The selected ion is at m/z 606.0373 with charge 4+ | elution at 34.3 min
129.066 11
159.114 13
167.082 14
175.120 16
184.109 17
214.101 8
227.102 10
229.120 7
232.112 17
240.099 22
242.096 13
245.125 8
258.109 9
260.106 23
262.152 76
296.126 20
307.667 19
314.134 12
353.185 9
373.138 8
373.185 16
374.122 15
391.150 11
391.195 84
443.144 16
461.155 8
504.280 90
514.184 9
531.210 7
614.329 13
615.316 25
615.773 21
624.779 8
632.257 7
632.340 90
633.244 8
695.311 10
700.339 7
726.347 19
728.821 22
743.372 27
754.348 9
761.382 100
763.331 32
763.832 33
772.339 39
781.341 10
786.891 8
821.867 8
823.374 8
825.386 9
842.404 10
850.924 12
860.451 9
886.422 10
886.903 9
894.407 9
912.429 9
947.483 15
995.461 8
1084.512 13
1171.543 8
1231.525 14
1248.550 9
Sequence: QMMSATAQNREPESVEQLESR (very high)
Theoretical neutral mass: 2420.1060 Da
Precursor error: +5.8 ppm
Bonds covered: 13 of 20
Protein match: Sorting nexin-8 (SNX8, Q9Y5X2)
Protein positions: 355-375
Protein's organism: Homo sapiens
Order taken from the database: Q1-M2, S4-A7, N9-E11, P12-E13
Identified fragments:
129.066 11 none
159.114 13 none
167.082 14 none
175.120 16 y1
184.109 17 none
214.101 8 none
227.102 10 internal EP
229.120 7 internal VE
232.112 17 a2
240.099 22 internal EQ-H2O
242.096 13 b2-H2O
245.125 8 y2-NH3
258.109 9 internal EQ
260.106 23 b2
262.152 76 y2
296.126 20 internal PES-H2O
307.667 19 y5-H2O²⁺
314.134 12 internal PES
353.185 9 none
373.138 8 b3-H2O
373.185 16 y3-H2O
374.122 15 b3-NH3
391.150 11 b3
391.195 84 y3
443.144 16 none
461.155 8 b4-NH3
504.280 90 y4
514.184 9 none
531.210 7 b5-H2O
614.329 13 y5-H2O
615.316 25 y5-NH3
615.773 21 b11-H2O²⁺
624.779 8 b11²⁺
632.257 7 b6-H2O
632.340 90 y5
633.244 8 b6-NH3
695.311 10 none
700.339 7 none
726.347 19 none
728.821 22 b13-H2O²⁺
743.372 27 y6-H2O
754.348 9 none
761.382 100 y6
763.331 32 none
763.832 33 none
772.339 39 b14-H2O²⁺
781.341 10 b14²⁺
786.891 8 y13²⁺
821.867 8 b15-H2O²⁺
823.374 8 none
825.386 9 none
842.404 10 y14-NH3²⁺
850.924 12 y14²⁺
860.451 9 y7
886.422 10 none
886.903 9 none
894.407 9 none
912.429 9 none
947.483 15 y8
995.461 8 none
1084.512 13 none
1171.543 8 none
1231.525 14 b11-NH3
1248.550 9 b11

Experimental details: The sample under study is from Homo sapiens. Peptides were generated by digestion with trypsin. Fragmentation used: HCD.